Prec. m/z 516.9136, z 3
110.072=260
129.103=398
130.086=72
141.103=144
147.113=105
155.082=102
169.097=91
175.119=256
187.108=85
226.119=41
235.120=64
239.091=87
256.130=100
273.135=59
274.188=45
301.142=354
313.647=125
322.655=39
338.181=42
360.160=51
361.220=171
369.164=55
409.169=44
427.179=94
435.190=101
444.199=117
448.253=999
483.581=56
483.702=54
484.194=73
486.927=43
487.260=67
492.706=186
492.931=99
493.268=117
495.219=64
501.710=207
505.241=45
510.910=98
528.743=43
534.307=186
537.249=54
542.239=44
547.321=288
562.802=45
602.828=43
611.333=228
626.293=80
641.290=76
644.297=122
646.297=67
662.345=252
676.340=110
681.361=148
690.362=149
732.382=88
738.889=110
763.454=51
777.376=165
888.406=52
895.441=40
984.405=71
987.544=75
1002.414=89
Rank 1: EKRDDQDDVSSVR - high, 99%
Theoretical neutral mass: 1547.7176 Da
Error: +0.9 ppm
Intensity explained: 48%
Bond coverage: 9 of 12
Protein match: La-related protein 1B (LARP1B, Q659C4)
Location: 126-138
Observed mass: 1547.719 Da
Ions assigned: 169.097 int. VS-H2O, 175.119 y1, 187.108 int. VS, 274.188 y2, 313.647 b5-H2O 2+, 322.655 b5 2+, 361.220 y3, 435.190 b7-H2O 2+, 444.199 b7 2+, 448.253 y4, 492.706 b8-H2O 2+, 501.710 b8 2+, 510.910 p-H2O 3+, 542.239 b9-H2O 2+, 547.321 y5, 626.293 b5-H2O, 644.297 b5, 646.297 y11 2+, 662.345 y6, 777.376 y7, 888.406 y8-NH3, 984.405 b8-H2O, 1002.414 b8

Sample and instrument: Species in the dataset: Homo sapiens and Mus musculus. Proteins were digested with trypsin. Spectra were acquired on Q Exactive.